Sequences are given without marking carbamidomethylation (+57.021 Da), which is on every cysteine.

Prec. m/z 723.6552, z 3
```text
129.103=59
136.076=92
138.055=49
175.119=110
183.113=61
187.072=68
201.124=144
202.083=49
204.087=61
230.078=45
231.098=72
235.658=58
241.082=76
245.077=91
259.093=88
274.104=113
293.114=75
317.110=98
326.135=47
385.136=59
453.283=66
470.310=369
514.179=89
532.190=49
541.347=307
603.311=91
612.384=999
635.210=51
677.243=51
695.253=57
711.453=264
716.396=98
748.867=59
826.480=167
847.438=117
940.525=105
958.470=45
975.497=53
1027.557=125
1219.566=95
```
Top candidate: EQ[+0.9840]SGEYECSASNDVAAPVVR (confidence 95%)
Chemical formula: C88H137N25O37S
Calculated monoisotopic mass: 2167.9328 Da
Matched intensity: 77%
Bonds covered: 11 of 19
Residues the ladder does not order: E1-Q2, S3-E5, E7-A10, P17-V19
Explained peaks:
```text
129.103=59 <unassigned>
136.076=92 <immonium Y>
138.055=49 <unassigned>
175.119=110 <y1>
183.113=61 <unassigned>
187.072=68 <internal GE>
201.124=144 <unassigned>
202.083=49 <internal SN>
204.087=61 <unassigned>
230.078=45 <internal ND>
231.098=72 <a2>
235.658=58 <y4^2>
241.082=76 <b2-H2O>
245.077=91 <unassigned>
259.093=88 <b2>
274.104=113 <internal Q[+0.9840]SG>
293.114=75 <internal EY>
317.110=98 <internal SND>
326.135=47 <unassigned>
385.136=59 <b4-H2O>
453.283=66 <y4-NH3>
470.310=369 <y4>
514.179=89 <b5-H2O>
532.190=49 <b5>
541.347=307 <y5>
603.311=91 <unassigned>
612.384=999 <y6>
635.210=51 <unassigned>
677.243=51 <b6-H2O>
695.253=57 <b6>
711.453=264 <y7>
716.396=98 <unassigned>
748.867=59 <unassigned>
826.480=167 <y8>
847.438=117 <unassigned>
940.525=105 <y9>
958.470=45 <unassigned>
975.497=53 <unassigned>
1027.557=125 <y10>
1219.566=95 <unassigned>
```

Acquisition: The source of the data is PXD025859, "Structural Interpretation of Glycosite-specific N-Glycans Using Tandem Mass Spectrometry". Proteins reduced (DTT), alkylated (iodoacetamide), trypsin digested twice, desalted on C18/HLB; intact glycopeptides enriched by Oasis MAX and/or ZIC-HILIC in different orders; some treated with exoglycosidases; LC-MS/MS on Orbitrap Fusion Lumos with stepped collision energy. Conditions of this sample: organism: Mus musculus; material: brain; treatment: sialidase. Cleaved with trypsin. The spectra come from Orbitrap Fusion Lumos, and fragmentation was by HCD.